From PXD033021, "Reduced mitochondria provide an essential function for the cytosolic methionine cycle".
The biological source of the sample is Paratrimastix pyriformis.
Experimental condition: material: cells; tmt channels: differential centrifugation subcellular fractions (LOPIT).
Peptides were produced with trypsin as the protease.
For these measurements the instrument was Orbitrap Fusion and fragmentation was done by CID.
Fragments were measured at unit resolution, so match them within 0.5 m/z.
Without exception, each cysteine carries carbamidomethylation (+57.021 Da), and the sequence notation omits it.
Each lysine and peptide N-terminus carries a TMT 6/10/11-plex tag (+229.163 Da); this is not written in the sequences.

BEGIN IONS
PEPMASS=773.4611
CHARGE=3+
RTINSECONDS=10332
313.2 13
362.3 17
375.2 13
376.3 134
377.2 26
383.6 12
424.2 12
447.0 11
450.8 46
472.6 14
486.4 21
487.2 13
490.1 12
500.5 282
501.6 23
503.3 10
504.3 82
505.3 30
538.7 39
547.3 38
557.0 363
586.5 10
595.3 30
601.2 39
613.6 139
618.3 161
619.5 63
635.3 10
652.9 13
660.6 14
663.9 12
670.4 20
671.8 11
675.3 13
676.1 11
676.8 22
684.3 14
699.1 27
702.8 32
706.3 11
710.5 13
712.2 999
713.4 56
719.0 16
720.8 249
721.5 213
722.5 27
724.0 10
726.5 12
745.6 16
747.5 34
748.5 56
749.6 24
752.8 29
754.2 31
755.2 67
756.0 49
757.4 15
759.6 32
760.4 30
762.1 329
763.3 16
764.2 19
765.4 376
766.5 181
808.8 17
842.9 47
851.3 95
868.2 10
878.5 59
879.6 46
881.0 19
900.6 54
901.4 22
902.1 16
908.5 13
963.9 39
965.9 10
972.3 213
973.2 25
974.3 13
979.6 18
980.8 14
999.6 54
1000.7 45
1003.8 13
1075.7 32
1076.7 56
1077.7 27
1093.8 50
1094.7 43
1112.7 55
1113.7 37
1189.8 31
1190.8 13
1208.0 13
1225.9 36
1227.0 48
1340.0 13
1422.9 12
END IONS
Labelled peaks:
- y1, 376.3
- y1 M+1, 377.2
- y2-H2O, 486.4
- b8++, 500.5
- y2, 504.3
- y2 M+1, 505.3
- b9++, 557.0
- b10++, 613.6
- y3 or b4, 618.3
- b12-H2O++, 712.2
- b12++, 720.8
- y4-H2O, 747.5
- y4-NH3, 748.5
- y4-NH3 M+1, 749.6
- y4, 765.4
- y4 M+1, 766.5
- y13++ or b14++, 851.3
- y5, 878.5
- b7, 900.6
- b7 M+1, 901.4
- b16++, 972.3
- b8, 999.6
- y7-H2O, 1075.7
- y7-NH3, 1076.7
- y7-NH3 M+1, 1077.7
- y7, 1093.8
- b9, 1112.7
- b9 M+1, 1113.7
- b10, 1225.9
Candidates, best first:
1) IGFAGPQVILNTIFNQK, probability 0.99
Backbone bonds with an ion: 8 of 16
From protein: acetyl-CoA carboxytransferase (PAPYR_5624, A0ABQ8UHD7)
Organism: Paratrimastix pyriformis
Order not shown by the fragments: I1-Q7, N11-T12, F14-N15